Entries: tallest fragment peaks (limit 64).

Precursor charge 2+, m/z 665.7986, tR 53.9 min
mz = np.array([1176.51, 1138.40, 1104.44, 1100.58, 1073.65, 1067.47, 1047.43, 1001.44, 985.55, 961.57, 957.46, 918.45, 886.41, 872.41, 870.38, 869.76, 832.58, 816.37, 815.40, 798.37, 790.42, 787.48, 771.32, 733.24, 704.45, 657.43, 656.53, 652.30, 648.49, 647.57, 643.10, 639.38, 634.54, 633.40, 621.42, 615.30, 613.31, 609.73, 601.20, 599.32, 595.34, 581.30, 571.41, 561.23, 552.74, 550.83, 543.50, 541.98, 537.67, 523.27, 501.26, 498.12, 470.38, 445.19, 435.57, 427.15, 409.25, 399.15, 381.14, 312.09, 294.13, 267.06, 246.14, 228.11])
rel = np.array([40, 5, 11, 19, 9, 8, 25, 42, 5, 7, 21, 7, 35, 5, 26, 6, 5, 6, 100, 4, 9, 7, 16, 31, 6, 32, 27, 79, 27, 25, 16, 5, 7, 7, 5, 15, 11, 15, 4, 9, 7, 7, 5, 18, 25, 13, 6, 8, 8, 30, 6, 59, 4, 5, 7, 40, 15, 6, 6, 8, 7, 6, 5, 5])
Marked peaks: y2 at 246.14 | y3 at 409.25 | y4 at 523.27 | y5 at 652.30 | y6 at 815.40 | y7 at 886.41 | y8 at 1001.44 | y8(2+) at 501.26 | y9 at 1100.58 | y9(2+) at 550.83 | b4 at 445.19 | y2-18 at 228.11 | y6-17 at 798.37 | b3-18 at 312.09 | b4-18 at 427.15 | b7-18 at 790.42 | b9-18 at 1067.47 | b10-18 at 1138.40 | y6 iso1 at 816.37
Proposed sequence: ETVDAYENYAR
ID confidence: 0.99
Chemical formula: C57H83N15O22
Calculated mass: 1329.5837 Da
Bond coverage: 8 of 10
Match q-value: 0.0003
Protein: 6-phospho-beta-glucosidase GmuD (gmuD, O05508)
Protein positions: 142-152
Species: Bacillus subtilis
Neutral mass: 1329.583 Da

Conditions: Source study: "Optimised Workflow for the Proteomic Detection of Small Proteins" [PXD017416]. Sample source (organism): Bacillus subtilis subsp. subtilis str. 168. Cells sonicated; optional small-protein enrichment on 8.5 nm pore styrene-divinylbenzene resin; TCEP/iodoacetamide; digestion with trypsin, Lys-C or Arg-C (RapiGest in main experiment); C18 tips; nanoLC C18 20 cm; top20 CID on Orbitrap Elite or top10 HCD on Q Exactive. Conditions of this sample: strain: 168 trp+; material: cells; extract: trypsin digest; method: LTQ Orbitrap Elite, CID. Protease used: trypsin. Fragmentation by CID. Fragment masses are of low resolution, good to about 0.5 m/z.